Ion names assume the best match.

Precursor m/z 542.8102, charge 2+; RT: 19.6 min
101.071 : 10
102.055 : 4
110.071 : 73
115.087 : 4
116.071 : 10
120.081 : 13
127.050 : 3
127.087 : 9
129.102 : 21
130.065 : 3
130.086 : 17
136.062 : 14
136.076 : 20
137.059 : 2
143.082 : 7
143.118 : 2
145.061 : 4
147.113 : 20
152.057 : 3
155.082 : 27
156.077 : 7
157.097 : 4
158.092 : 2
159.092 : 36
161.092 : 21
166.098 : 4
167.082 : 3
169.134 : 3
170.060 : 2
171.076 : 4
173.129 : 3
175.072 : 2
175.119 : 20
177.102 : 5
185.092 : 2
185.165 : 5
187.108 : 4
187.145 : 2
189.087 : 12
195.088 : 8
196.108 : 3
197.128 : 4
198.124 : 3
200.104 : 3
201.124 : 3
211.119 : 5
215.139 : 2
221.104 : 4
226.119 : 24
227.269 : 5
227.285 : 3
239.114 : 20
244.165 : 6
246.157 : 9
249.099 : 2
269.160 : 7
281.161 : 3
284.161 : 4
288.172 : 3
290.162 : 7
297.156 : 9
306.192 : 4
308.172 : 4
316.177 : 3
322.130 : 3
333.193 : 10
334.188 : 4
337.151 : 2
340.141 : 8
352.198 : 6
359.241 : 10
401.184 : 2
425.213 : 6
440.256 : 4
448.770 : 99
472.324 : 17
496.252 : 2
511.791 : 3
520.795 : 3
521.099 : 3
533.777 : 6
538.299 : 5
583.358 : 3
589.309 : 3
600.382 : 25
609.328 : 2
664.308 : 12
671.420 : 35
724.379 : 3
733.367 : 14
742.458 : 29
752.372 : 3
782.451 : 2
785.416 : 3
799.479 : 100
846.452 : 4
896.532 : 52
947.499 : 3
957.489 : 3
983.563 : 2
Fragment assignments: 175.119 = y1 +R, 246.157 = y2 +A, 359.241 = y3 +I, 472.324 = y4 +L, 600.382 = y5 +Q, 671.420 = y6 +A, 742.458 = y7 +A, 799.479 = y8 +G, 896.532 = y9 +P, 448.770 = y9(2+), 983.563 = y10 +S, 189.087 = b2 +TS, 158.092 = y1-17, 583.358 = y5-17, 782.451 = y8-17, 440.256 = y9-17(2+), 171.076 = b2-18, 161.092 = a2, 115.087 = internal AA-28, 127.087 = internal PG-28, 143.082 = internal AA, 155.082 = internal PG, 157.097 = internal SP-28, 167.082 = internal SP-18, 185.092 = internal SP, 200.104 = internal AQ, 226.119 = internal PGA, 297.156 = internal PGAA, 425.213 = internal PGAAQ, 538.299 = internal PGAAQL, 101.071 = imm. Q
Matches:
1. TSPGAAQLIAR (0.99)
Modifications: none
Theoretical neutral mass: 1083.6037 Da
Precursor mass error: +2.0 ppm
Intensity explained: 53%
Bonds covered: 10 of 10
Peptide ends: one end was not made by the enzyme
Residues the ladder does not order: none

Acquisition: Digestion protease: trypsin. How were the ions fragmented? By HCD.